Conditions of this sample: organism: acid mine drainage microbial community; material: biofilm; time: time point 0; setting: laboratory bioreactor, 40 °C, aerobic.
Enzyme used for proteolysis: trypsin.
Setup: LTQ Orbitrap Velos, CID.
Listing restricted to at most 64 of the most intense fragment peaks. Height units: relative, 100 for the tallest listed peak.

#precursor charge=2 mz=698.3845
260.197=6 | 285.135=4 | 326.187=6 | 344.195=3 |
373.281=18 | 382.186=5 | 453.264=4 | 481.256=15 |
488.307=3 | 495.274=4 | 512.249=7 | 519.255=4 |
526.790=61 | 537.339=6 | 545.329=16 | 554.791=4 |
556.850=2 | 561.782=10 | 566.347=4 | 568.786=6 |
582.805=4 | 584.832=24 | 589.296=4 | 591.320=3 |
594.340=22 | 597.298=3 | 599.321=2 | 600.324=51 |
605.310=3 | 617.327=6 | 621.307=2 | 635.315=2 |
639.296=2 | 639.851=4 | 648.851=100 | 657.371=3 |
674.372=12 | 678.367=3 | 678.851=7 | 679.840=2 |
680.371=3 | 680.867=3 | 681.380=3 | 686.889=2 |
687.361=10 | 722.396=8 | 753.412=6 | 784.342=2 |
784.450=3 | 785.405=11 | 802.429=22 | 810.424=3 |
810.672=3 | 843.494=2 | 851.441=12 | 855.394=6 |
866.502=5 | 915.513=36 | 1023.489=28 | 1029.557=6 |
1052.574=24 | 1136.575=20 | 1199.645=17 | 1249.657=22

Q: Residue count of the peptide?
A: Residue count: 12.

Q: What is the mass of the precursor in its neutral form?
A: Evaluating 2 × (m/z − 1.00728) gives 1394.754 Da.

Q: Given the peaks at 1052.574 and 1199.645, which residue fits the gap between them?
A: A difference of 147.071 is observed; it matches phenylalanine (F), residue mass 147.068.

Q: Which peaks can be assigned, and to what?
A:
y2 260.197
FH internal 285.135
b3-H2O 326.187
b3 344.195
y3 373.281
PFH internal 382.186
a4 453.264
b4 481.256
y4 488.307
PFHL internal 495.274
b9++ 512.249
y9++ 526.790
y5 545.329
a5 566.347
b10++ 568.786
y10-H2O++ 591.320
b5 594.340
y10++ 600.324
y11-H2O++ 639.851
y11++ 648.851
y6 674.372
b6 722.396
y7-NH3 785.405
y7 802.429
b7 851.441
y8 915.513
b9 1023.489
y9 1052.574
b10 1136.575
y10 1199.645
b11 1249.657

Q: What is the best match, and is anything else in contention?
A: VPFHLQEGDIIK
Reliability: near certain